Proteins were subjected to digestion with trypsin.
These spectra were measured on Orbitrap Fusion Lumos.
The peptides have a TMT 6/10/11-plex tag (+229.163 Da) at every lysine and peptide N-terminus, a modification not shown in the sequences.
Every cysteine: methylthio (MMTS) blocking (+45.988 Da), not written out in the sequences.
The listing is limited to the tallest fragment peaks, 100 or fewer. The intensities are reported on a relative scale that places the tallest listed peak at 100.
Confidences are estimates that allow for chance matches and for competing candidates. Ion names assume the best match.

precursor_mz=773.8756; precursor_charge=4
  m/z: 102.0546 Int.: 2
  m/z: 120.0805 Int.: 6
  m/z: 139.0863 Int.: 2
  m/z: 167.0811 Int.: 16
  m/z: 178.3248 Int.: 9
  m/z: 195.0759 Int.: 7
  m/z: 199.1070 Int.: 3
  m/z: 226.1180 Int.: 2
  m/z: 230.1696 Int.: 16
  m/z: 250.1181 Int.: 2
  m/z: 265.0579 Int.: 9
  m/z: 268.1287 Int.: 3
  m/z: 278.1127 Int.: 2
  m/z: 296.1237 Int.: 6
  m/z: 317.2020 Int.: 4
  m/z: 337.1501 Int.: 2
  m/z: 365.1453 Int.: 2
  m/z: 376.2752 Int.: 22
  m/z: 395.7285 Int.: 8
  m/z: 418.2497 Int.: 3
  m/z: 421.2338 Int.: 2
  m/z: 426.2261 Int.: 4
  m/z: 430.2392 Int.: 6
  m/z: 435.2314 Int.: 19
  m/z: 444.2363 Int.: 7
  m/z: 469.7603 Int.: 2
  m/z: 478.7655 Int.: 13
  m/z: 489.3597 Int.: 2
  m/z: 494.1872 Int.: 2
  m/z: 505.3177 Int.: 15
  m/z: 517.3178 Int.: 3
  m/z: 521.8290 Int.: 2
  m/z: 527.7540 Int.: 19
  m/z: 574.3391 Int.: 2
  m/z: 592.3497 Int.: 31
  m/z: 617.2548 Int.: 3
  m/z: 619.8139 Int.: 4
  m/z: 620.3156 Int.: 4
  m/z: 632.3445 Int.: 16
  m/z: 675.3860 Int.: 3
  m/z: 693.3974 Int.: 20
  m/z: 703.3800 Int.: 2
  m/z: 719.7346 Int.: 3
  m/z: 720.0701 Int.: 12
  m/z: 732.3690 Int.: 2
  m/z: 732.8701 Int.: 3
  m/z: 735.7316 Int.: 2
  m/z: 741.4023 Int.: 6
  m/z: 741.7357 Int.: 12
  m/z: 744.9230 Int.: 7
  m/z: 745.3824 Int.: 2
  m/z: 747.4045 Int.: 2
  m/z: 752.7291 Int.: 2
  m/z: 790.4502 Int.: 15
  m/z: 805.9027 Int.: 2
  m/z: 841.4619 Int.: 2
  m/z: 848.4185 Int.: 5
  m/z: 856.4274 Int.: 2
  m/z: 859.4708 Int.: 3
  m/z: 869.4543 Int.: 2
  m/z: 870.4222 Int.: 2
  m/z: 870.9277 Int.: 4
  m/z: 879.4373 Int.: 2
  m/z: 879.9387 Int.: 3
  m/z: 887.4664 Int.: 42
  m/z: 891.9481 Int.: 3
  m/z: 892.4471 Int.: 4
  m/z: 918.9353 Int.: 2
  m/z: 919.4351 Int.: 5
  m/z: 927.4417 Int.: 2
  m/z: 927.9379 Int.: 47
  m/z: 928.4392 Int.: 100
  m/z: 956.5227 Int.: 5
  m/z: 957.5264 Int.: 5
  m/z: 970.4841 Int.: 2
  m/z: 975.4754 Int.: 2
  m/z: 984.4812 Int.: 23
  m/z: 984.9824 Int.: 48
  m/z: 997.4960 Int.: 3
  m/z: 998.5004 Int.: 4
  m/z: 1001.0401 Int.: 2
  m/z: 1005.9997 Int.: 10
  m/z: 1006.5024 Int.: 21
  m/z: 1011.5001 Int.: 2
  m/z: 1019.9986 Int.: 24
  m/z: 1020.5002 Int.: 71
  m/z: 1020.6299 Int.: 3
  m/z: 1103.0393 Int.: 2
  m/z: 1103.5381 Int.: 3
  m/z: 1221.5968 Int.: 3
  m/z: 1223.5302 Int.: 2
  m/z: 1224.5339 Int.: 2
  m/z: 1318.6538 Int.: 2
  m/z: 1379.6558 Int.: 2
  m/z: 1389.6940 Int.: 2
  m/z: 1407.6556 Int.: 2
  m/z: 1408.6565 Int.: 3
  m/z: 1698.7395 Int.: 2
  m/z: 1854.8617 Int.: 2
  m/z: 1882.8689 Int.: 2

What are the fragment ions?
102.0546 imm E | 120.0805 imm F | 230.1696 cleaved tag | 317.2020 b1 | 376.2752 y1 | 395.7285 y5++ | 418.2497 b2 | 430.2392 y6-H3PO4++ | 478.7655 y7-H3PO4++ | 505.3177 y2 | 517.3178 b3 | 527.7540 y7++ | 574.3391 y3-H2O | 592.3497 y3 | 617.2548 internal PQFED | 619.8139 b9++ | 620.3156 b9++ isotope | 632.3445 b4 | 675.3860 y4-H2O | 693.3974 y4 | 732.3690 b11++ | 732.8701 b11++ isotope | 790.4502 y5 | 805.9027 b12++ | 848.4185 b6 | 859.4708 y6-H3PO4 | 870.4222 b13++ | 870.9277 b13++ isotope | 918.9353 b14-H2O++ | 927.9379 b14++ | 928.4392 b14++ isotope | 956.5227 y7-H3PO4 | 957.5264 y7-H3PO4 isotope | 975.4754 b15-H2O++ | 984.4812 b15++ | 984.9824 b15++ isotope | 1019.9986 b16++ | 1103.0393 b18-H3PO4++ | 1103.5381 b18-H3PO4++ isotope | 1221.5968 b9-NH3 | 1318.6538 b10-NH3 | 1854.8617 b14

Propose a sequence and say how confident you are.
STVDSEFSRPQFEDLAPS(+79.97)PTSEK [99%]

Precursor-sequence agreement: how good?
m/z calculated: 773.8771. Resulting error: -1.9 ppm.

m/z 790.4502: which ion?
mz=790.4502; ion=y5; description=the last 5 residues (PTSEK), charge 1+

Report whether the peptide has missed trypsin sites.
Zero missed sites.

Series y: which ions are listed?
y1, y2, y3, y4, y5 and y7.